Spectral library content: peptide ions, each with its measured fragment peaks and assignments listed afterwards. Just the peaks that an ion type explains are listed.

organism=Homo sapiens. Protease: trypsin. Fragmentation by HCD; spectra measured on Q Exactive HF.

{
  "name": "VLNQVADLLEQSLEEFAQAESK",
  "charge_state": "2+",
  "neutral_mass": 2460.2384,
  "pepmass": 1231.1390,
  "peaks": [[185.165,236,"a2+"],[213.161,320,"b2+"],[228.135,168,"int(LN)"],[234.147,450,"y2+"],[243.109,781,"int(NQ)"],[327.207,304,"b3+"],[342.180,445,"int(NQV)"],[356.195,315,"int(LNQ)"],[363.188,277,"y3+"],[434.228,761,"y4+"],[438.238,230,"b4-NH3+"],[455.264,981,"b4+"],[537.307,309,"b5-NH3+"],[544.277,174,"y5-H2O+"],[545.261,273,"y5-NH3+"],[554.332,659,"b5+"],[562.285,603,"y5+"],[633.324,988,"y6+"],[722.386,193,"b7-H2O+"],[723.374,255,"b7-NH3+"],[740.399,425,"b7+"],[780.392,765,"y7+"],[836.458,401,"b8-NH3+"],[853.482,511,"b8+"],[909.435,643,"y8+"],[949.547,187,"b9-NH3+"],[1038.478,653,"y9+"],[1151.566,485,"y10+"],[1238.596,999,"y11+"],[1366.662,676,"y12+"]]
}
Estimated confidence: very high